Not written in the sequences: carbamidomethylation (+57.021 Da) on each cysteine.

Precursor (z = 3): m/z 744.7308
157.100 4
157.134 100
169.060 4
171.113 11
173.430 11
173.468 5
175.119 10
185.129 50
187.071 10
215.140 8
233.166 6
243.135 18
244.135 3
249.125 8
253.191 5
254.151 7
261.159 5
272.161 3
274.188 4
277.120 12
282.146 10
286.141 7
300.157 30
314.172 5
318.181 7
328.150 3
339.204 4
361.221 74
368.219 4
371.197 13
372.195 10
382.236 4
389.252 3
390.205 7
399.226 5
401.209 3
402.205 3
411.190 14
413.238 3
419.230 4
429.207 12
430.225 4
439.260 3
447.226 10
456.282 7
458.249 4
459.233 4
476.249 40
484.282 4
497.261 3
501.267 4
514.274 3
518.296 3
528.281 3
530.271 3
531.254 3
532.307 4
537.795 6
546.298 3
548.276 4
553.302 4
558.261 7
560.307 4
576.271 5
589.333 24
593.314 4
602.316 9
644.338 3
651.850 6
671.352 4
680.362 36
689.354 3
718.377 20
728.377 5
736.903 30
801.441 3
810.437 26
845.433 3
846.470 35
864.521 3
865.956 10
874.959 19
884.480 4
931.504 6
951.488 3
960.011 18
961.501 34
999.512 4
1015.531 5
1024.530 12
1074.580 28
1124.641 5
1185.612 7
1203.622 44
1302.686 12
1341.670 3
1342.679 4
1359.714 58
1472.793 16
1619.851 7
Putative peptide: ALEGLEFLGVELDKEIN(deam)SVR
Confidence: almost certain
Bond coverage: 18 of 19
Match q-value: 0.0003
From protein: Acetate kinase (ackA, Q8RED7)
Species: Fusobacterium nucleatum
Precursor neutral mass: 2231.171 Da
Stretches of unproven order: A1-L2
Fragment matches:
157.134	a2
169.060	EG-H2O internal
171.113	GL internal
175.119	y1
185.129	b2
187.071	EG internal
215.140	LE-CO internal
233.166	FL-CO internal
243.135	LE internal
249.125	EF-CO internal
261.159	FL internal
274.188	y2
277.120	EF internal
282.146	LEG-H2O internal
286.141	GVE internal
300.157	LEG internal
314.172	b3
318.181	FLG internal
361.221	y3
371.197	b4
372.195	LEF-H2O internal
390.205	LEF internal
399.226	LGVE internal
413.238	LEGL internal
447.226	GLEF internal
456.282	a5
476.249	y4
484.282	b5
537.795	y9++
589.333	y5
593.314	y10-H2O++
602.316	y10++
651.850	y11++
671.352	y12-H2O++
680.362	y12++
718.377	y6
736.903	y13++
801.441	y14-H2O++
810.437	y14++
846.470	y7
865.956	y15-H2O++
874.959	y15++
931.504	y16++
960.011	y17++
961.501	y8
1015.531	y18-H2O++
1024.530	y18++
1074.580	y9
1185.612	y10-H2O
1203.622	y10
1302.686	y11
1342.679	y12-NH3
1359.714	y12
1472.793	y13

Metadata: Organism of origin: Fusobacterium nucleatum subsp. nucleatum ATCC 23726. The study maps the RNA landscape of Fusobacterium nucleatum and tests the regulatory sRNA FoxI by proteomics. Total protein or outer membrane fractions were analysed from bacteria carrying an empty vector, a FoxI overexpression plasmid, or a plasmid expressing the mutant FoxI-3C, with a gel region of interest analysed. The sample: strain: ATCC 23726. Protease for the digest: trypsin. Fragmentation was carried out by HCD, with Orbitrap Fusion as the instrument.